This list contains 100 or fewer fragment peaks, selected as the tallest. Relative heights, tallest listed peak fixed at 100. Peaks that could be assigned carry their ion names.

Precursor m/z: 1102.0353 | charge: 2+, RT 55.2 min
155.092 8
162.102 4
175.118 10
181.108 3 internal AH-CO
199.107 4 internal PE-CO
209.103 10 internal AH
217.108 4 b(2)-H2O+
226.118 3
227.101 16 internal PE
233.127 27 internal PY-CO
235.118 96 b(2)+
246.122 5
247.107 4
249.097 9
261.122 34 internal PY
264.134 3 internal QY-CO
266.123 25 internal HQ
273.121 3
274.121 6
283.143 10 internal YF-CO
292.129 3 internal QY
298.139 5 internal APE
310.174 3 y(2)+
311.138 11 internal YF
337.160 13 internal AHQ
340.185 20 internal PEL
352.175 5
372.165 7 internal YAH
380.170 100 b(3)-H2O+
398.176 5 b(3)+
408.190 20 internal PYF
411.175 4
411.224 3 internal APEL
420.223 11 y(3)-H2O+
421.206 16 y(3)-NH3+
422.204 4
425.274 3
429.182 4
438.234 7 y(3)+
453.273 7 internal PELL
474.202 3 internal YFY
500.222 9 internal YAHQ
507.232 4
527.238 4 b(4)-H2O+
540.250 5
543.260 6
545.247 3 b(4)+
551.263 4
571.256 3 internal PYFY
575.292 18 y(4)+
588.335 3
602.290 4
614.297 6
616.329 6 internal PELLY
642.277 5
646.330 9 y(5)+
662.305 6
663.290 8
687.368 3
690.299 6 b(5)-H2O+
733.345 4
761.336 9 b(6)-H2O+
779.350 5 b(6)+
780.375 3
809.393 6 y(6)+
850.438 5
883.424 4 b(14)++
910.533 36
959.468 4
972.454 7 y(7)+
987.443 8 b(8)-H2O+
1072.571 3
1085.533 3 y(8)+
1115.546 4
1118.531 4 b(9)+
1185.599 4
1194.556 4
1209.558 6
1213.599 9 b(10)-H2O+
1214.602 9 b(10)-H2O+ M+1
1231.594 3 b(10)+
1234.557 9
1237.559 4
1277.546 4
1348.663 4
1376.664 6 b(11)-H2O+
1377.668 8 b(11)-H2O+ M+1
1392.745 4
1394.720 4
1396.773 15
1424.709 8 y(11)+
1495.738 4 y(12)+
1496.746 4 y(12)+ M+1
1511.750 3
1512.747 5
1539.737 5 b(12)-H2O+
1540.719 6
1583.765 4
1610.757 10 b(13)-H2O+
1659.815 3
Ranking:
  HPYFYAPELLYYAHQYK | 99%
Modified residues: none; Formula: C110H143N23O26; Theoretical neutral mass: 2202.0575 Da; Cleavages seen: 12 of 16; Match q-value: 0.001; From protein: Albumin (ALB, A0A6I9IHM8); Measured neutral mass: 2202.056 Da

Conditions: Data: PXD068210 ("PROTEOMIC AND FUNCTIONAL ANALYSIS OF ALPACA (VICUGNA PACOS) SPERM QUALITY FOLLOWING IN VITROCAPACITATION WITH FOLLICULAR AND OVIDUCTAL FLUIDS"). The specimen is from Vicugna pacos. Experimental condition: material: follicular fluid; time: preovulatory (7-9 mm follicles). The digestion used trypsin. Spectra were recorded on Q Exactive using HCD fragmentation.